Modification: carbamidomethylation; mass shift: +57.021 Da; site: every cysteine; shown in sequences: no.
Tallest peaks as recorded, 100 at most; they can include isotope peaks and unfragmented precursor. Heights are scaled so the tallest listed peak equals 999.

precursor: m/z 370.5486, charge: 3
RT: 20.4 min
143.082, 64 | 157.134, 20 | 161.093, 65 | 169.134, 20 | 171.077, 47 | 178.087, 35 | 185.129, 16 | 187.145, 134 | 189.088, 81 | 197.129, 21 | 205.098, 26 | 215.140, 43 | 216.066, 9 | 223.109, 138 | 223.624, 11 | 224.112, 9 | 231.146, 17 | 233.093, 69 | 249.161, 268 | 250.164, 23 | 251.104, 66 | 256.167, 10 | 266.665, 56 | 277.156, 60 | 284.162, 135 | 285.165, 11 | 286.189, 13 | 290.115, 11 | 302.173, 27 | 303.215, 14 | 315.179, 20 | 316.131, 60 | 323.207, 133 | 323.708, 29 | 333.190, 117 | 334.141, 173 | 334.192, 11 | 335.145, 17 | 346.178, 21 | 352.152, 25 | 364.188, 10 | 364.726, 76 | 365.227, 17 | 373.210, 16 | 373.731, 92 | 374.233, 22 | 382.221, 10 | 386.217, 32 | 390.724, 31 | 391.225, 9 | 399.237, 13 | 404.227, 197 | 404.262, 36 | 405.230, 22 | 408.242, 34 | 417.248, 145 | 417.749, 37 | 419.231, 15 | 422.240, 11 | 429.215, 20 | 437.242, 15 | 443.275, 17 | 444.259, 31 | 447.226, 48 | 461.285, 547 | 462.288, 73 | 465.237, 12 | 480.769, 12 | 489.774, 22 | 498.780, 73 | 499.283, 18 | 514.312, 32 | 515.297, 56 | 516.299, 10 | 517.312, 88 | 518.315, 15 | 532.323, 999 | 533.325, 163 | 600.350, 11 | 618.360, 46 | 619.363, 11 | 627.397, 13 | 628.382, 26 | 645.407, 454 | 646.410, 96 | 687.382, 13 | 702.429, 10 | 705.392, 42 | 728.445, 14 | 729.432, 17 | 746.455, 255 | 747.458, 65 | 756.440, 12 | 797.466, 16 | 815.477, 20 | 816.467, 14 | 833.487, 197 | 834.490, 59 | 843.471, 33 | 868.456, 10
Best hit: IYSTLAGTRK
Reliability: 99%
Mods: none | Mass error: -0.1 ppm | Share of listed intensity explained: 85% | Cleavages seen: 8 of 9 | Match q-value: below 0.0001 | Measured neutral mass: 1108.624 Da | Order not shown by the fragments: R9-K10
Matched peaks: 157.134: LA-CO internal | 161.093: ST-CO internal | 171.077: ST-H2O internal | 185.129: LA internal | 187.145: TL-CO internal | 189.088: ST internal | 197.129: TL-H2O internal | 215.140: TL internal | 223.109: YS-CO internal | 224.112: YS-CO internal isotope | 231.146: y4^2 | 233.093: YS-H2O internal | 249.161: a2 | 250.164: a2 isotope | 251.104: YS internal | 266.665: y5^2 | 277.156: b2 | 284.162: STL-H2O internal | 285.165: STL-H2O internal isotope | 286.189: y2-NH3 | 302.173: STL internal | 303.215: y2 | 315.179: GTR internal | 323.207: y6^2 | 323.708: y6^2 isotope | 334.141: YST-H2O internal | 335.145: YST-H2O internal isotope | 346.178: b3-H2O | 352.152: YST internal | 364.188: b3 | 364.726: y7-H2O^2 | 365.227: y7-H2O^2 isotope | 373.210: STLA internal | 373.731: y7^2 | 374.233: y7^2 isotope | 386.217: AGTR internal | 404.262: y3 | 408.242: y8-H2O^2 | 417.248: y8^2 | 417.749: y8^2 isotope | 437.242: a4 | 443.275: y4-H2O | 444.259: y4-NH3 | 447.226: b4-H2O | 461.285: y4 | 462.288: y4 isotope | 465.237: b4 | 489.774: y9-H2O^2 | 498.780: y9^2 | 499.283: y9^2 isotope | 514.312: y5-H2O | 515.297: y5-NH3 | 516.299: y5-NH3 isotope | 532.323: y5 | 533.325: y5 isotope | 627.397: y6-H2O | 628.382: y6-NH3 | 645.407: y6 | 646.410: y6 isotope | 728.445: y7-H2O | 729.432: y7-NH3 | 746.455: y7 | 747.458: y7 isotope | 815.477: y8-H2O | 816.467: y8-NH3 | 833.487: y8 | 834.490: y8 isotope

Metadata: Species in the dataset: Homo sapiens and Mus musculus. Experimental condition: genotype: JMJD5 catalytically dead mutant. The peptides come from proteins digested with trypsin. The fragmentation method was HCD, and the measurements were made on Orbitrap Fusion Lumos.